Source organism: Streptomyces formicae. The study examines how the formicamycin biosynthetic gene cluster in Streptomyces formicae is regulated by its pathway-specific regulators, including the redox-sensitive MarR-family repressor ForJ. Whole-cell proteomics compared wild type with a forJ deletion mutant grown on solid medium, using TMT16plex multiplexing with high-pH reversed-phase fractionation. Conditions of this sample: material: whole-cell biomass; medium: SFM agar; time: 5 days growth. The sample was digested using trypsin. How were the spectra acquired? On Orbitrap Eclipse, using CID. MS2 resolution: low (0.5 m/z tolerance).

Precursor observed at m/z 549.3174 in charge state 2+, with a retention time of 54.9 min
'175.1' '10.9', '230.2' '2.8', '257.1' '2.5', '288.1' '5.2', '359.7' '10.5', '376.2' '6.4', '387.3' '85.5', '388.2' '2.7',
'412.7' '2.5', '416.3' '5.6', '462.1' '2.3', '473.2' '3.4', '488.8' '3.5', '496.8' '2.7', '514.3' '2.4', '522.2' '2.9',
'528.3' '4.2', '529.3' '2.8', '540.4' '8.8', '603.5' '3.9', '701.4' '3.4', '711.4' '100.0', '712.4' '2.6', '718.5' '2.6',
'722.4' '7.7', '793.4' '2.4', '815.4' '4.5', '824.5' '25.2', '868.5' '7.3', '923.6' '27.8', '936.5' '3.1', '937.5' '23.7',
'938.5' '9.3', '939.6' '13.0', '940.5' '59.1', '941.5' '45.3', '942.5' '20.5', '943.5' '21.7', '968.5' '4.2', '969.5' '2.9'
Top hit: (tmtpro)-AGYDIVR (confidence 0.95)
Calculated monoisotopic mass: 1096.6201 Da | Share of listed intensity explained: 50% | Backbone bonds with an ion: 4 of 6 | Protein: Methyltransferase type 11 domain-containing protein (KY5_3433c, A0A291Q9R9) | Taxon: Streptomyces formicae | Precursor neutral mass: 1096.620 Da | Order not shown by the fragments: G2-D4
Assigned peaks:
- y1, 175.1
- y3, 387.3
- y6, 722.4
- b1, 376.2
- b4, 711.4
- b5, 824.5
- b6, 923.6
- y2-NH3, 257.1
- precursor-H2O²⁺, 540.4
- y3 isotope, 388.2
- b4 isotope, 712.4